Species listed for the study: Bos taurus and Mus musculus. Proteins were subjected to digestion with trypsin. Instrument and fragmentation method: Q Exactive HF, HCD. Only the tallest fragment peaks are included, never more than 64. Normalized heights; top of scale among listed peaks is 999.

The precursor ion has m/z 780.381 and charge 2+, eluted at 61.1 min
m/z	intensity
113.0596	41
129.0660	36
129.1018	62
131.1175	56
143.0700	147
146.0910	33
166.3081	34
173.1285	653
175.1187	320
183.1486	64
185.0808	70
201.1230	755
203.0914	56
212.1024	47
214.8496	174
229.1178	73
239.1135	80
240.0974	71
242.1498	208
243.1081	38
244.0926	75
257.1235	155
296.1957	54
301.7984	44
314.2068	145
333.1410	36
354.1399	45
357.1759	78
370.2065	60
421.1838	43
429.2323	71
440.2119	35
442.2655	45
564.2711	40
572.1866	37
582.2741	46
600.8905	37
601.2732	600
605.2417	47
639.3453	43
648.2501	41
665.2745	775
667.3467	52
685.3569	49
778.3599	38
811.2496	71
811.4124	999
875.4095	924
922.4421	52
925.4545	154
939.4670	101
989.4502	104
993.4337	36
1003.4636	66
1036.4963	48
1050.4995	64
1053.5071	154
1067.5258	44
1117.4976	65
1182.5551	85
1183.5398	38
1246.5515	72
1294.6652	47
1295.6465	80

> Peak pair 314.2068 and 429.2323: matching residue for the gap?
The spacing of 115.0255 matches aspartate (D), whose residue mass is 115.0269.

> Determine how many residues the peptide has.
A total of 13 residues.

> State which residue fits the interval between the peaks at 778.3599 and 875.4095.
The peaks are 97.0496 apart, matching proline (P) with residue mass 97.0528.

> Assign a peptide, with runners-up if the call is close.
TVLDQQPIPM[Oxidation]MDR
Match probability: 0.85
Other candidates: TVLDQQPIPMM[Oxidation]DR (confidence 0.10)
Same sequence; the site is what is uncertain.

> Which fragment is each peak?
173.1285 → a2
175.1187 → y1
201.1230 → b2
229.1178 → int LD
244.0926 → int DQ
257.1235 → int QQ
296.1957 → b3-H2O
314.2068 → b3
357.1759 → int LDQ
421.1838 → y3
429.2323 → b4
601.2732 → y5-CH4SO
648.2501 → y5-NH3
665.2745 → y5
667.3467 → b6-H2O
685.3569 → b6
778.3599 → y6
811.4124 → y7-CH4SO
875.4095 → y7
939.4670 → y8-CH4SO
1003.4636 → y8
1067.5258 → y9-CH4SO
1182.5551 → y10-CH4SO
1246.5515 → y10
1295.6465 → y11-CH4SO

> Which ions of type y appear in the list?
y1, y3, y5, y6, y7, y8 and y10.

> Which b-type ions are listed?
b2, b3, b4 and b6.

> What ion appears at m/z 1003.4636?
m/z 1003.4636 is assigned as y8, that is, the last 8 residues (QPIPMMDR), charge 1+.